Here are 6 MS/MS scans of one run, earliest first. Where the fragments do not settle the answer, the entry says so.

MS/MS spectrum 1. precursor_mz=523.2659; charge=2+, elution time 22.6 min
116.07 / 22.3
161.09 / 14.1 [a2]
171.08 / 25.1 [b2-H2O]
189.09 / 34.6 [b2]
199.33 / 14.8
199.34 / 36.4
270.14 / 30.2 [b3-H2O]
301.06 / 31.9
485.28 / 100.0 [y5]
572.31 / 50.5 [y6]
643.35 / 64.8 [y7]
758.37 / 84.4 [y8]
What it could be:
1) STVDASPAAGR(me) (85%)
2) something else (15%)
Formula: C42H72N14O17; Intensity explained: 79%; Protein's organism: Bos taurus; Precursor neutral mass: 1044.517 Da

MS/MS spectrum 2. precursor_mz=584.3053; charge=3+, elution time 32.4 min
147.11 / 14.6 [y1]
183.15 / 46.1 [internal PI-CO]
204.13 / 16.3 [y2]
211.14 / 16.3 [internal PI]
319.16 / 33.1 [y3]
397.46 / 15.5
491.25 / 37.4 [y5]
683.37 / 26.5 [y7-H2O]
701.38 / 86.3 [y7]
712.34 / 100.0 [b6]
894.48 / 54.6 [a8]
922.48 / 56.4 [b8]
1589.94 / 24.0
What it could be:
1) NNRPTEPIQPIATN(deam)GK (90%)
Formula: C74H123N23O26; Intensity explained: 92%; Protein's organism: Bos taurus; Precursor neutral mass: 1749.894 Da

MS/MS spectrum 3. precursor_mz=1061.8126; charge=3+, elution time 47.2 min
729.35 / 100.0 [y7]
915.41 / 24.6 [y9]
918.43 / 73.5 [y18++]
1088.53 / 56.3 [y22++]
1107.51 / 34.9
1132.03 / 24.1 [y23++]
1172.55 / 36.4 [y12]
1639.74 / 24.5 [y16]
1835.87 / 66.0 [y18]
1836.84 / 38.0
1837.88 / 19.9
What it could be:
1) SEGSSC(cam)ALESPGSVPVGIC(cam)HGSLGEPQGN(deam)QGK (35%)
2) SEGSSC(cam)ALESPGSVPVGIC(cam)HGSLGEPQGNQ(deam)GK (10%)
3) SEGSSC(cam)ALESPGSVPVGIC(cam)HGSLGEPQ(deam)GNQGK (10%)
4) something else (45%)
Precursor neutral mass: 3182.416 Da

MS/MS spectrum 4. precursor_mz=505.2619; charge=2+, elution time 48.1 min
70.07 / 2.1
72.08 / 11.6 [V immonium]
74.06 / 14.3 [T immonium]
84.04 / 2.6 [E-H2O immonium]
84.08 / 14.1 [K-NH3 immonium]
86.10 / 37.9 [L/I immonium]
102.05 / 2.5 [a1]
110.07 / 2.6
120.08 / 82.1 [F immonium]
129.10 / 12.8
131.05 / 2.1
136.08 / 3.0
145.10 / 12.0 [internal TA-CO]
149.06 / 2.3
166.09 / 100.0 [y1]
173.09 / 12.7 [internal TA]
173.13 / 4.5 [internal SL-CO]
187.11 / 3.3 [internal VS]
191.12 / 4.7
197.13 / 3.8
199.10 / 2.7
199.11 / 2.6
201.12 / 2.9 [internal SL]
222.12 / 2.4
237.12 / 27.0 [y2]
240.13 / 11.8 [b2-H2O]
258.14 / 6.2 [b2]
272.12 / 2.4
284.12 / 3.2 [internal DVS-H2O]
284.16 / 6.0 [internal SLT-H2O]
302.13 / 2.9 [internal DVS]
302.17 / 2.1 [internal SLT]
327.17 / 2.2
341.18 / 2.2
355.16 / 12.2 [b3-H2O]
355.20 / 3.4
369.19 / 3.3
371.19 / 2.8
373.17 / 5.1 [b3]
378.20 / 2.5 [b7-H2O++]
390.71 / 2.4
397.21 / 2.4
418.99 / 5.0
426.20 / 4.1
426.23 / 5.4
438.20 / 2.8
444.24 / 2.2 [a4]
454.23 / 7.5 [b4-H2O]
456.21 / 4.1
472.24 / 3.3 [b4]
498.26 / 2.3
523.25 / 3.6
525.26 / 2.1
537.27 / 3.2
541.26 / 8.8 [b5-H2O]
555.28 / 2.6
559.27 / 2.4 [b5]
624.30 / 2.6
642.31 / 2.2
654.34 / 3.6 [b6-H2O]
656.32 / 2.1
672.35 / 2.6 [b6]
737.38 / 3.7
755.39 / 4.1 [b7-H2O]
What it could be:
1) EKDVSLTAF (99%)
Formula: C45H72N10O16; Intensity explained: 79%; Precursor neutral mass: 1008.509 Da

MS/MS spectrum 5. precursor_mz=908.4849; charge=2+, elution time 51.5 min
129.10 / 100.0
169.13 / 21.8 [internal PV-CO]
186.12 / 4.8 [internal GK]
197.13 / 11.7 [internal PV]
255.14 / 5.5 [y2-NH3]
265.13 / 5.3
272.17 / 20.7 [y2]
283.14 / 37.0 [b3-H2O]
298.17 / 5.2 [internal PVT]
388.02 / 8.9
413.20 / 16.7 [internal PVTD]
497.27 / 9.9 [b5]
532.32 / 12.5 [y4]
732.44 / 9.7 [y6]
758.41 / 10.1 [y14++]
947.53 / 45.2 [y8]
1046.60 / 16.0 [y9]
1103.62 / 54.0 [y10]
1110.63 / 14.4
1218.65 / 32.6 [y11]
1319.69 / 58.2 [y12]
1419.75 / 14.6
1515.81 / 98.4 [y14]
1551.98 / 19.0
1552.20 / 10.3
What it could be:
1) N(deam)GKPVTDGVSQTVFLPR (90%)
Formula: C80H130N22O26; Intensity explained: 73%; Precursor neutral mass: 1814.955 Da

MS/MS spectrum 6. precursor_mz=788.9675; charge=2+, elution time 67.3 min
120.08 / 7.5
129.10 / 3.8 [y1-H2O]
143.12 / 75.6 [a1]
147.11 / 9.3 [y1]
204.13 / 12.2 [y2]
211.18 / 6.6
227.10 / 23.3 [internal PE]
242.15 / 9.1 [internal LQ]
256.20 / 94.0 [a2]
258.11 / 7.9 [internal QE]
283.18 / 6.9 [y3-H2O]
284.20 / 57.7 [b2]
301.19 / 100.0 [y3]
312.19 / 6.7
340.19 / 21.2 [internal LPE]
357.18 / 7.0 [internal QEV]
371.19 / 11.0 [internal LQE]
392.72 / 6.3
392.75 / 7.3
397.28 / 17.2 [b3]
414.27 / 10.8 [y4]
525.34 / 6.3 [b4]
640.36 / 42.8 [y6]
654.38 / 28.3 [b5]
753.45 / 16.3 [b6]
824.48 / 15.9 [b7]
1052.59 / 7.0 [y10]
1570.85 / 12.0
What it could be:
1) (cam)-LLLQEVALPEIPGK (75%)
2) something else (25%)
Precursor neutral mass: 1575.920 Da

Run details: Taxonomy: Bos taurus. The sample: strain: TBL20 (BL20 infected with Theileria annulata Hissar); material: extracellular vesicles from culture supernatant; treatment: Theileria annulata infection; time: 12 hours conditioning; medium: RPMI with 20% EV-depleted fetal calf serum; extract: ultracentrifugation EV pellet, tryptic digest. Protein cleavage by trypsin. The instrument used was Q Exactive.